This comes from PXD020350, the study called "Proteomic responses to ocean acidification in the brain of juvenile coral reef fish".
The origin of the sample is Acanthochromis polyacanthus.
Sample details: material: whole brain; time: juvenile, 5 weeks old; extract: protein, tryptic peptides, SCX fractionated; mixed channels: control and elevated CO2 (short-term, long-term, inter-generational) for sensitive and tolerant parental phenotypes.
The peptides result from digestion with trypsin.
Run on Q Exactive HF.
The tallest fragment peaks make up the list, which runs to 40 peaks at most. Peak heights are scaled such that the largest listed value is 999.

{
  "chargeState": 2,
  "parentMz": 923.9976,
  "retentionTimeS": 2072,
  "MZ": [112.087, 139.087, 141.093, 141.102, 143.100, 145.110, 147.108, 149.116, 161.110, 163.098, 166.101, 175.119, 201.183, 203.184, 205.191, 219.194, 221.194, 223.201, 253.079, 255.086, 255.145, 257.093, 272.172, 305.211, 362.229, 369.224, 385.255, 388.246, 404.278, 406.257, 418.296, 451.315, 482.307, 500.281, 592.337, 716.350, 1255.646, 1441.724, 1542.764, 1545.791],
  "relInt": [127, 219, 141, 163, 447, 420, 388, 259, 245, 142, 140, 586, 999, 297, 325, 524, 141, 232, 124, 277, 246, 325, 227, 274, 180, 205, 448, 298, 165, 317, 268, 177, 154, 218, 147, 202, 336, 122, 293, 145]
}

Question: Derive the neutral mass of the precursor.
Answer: Take the m/z, subtract 1.00728, multiply what remains by 2, and you get 1845.981 Da.

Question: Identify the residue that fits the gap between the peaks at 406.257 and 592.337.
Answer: The gap amounts to 186.080; the matching residue is tryptophan (W) at residue mass 186.079.

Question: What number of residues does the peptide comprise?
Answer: 13 amino acid residues.

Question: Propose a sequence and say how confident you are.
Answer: (+304.21)-TWPTIIDTDDLPR [99%]

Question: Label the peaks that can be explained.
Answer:
* 112.087 = Imm-R-NH3
* 175.119 = y1
* 255.145 = y2-NH3
* 272.172 = y2
* 305.211 = intact tag
* 385.255 = y3
* 406.257 = b1
* 500.281 = y4
* 592.337 = b2
* 716.350 = y6
* 1255.646 = y11
* 1441.724 = y12

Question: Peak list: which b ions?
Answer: b1 and b2.

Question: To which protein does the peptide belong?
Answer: Disco-interacting protein 2 homolog B-A-like (A0A3Q1HZ64), residues 1119 to 1131 (other genes whose proteins hold it: 1).